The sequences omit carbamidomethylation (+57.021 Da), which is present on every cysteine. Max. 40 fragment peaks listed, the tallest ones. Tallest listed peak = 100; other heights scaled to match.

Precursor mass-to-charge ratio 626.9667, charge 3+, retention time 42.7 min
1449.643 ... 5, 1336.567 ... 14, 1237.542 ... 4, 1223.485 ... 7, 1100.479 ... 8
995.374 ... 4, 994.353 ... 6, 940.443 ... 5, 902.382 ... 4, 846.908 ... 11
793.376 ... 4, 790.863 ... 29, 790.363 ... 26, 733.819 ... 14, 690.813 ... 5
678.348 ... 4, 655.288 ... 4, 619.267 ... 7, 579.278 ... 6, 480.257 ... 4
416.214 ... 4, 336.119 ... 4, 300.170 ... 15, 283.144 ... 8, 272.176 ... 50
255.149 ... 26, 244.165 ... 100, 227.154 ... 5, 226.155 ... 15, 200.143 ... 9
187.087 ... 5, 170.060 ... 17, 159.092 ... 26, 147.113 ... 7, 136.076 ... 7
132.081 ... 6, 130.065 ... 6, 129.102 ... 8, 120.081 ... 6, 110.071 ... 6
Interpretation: WLLSAAHCFDVYGDPK
Assignment confidence: 99%
PTMs: only the fixed ones
Formula: C87H123N21O24S
Monoisotopic mass: 1877.8771 Da
Intensity explained: 74%
Bond coverage: 12 of 15
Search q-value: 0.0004
Order not shown by the fragments: S4-A6, G13-D14
Peaks accounted for:
  110.071 H immonium
  120.081 F immonium
  129.102 y1-H2O
  136.076 Y immonium
  147.113 y1
  159.092 W immonium
  226.155 y2-H2O
  227.154 y2-H2O 13C
  244.165 y2
  272.176 a2
  300.170 b2
  336.119 internal-YGD
  416.214 y4
  579.278 y5
  619.267 y10 2+
  678.348 y6
  733.819 y13 2+
  790.363 y14 2+
  790.863 y14 2+ 13C
  793.376 y7
  846.908 y15 2+
  940.443 y8
  1100.479 y9
  1237.542 y10

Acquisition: The sample: run type: standard; material: synthetic tryptic peptide pool. Instrument = Orbitrap Fusion ETD; fragmentation = HCD. Origin: chemical peptide synthesis.